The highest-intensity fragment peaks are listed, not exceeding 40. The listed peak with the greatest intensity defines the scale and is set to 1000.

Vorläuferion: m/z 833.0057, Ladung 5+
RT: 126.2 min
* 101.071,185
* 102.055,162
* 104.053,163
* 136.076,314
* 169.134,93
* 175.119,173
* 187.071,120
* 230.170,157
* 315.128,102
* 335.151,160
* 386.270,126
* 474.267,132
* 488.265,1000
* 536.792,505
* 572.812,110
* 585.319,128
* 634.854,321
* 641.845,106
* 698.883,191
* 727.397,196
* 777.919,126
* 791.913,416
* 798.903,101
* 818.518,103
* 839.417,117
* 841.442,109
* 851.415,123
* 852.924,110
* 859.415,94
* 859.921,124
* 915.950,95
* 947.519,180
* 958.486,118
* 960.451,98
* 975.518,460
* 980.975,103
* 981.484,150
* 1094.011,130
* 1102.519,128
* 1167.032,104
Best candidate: (tmt)-RPQYSNPPVQGEVM(ox)EGADNQGAGEQGRPVRQNMYR, probability 75%; (tmt)-RPQYSNPPVQGEVMEGADNQGAGEQGRPVRQNM(ox)YR, probability 10%
The peaks do not settle the modification site.
Protein: Y-box-binding protein 1 (Ybx1, P62960)
Location: 203-237
Precursor neutral mass: 4159.992 Da
Ion assignments (top candidate):
101.07  immonium Q
102.06  immonium E
104.05  immonium M
136.08  immonium Y
175.12  y1
187.07  int. GE
230.17  whole tag
315.13  int. QGE
386.27  b1
488.27  b6^2+
536.79  b7^2+
585.32  b8^2+
634.85  b9^2+
698.88  b10^2+
727.40  b11^2+
791.91  b12^2+
841.44  b13^2+
851.42  y15-17^2+
859.92  y15^2+
947.52  a6
958.49  b6-17
975.52  b6
980.98  y17^2+
981.48  y17^2+ M+1
1094.01  y20-17^2+
1102.52  y20^2+
1167.03  y21^2+

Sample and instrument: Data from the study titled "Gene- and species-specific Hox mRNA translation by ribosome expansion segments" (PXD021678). Sample from Mus musculus. The sample: strain: C3H/10T1/2; material: cell lysate; extract: 4xS1m aptamer RNA pulldown, RNase A eluate. Cleaved with trypsin. Note that the data were acquired on LTQ Orbitrap Elite with HCD fragmentation.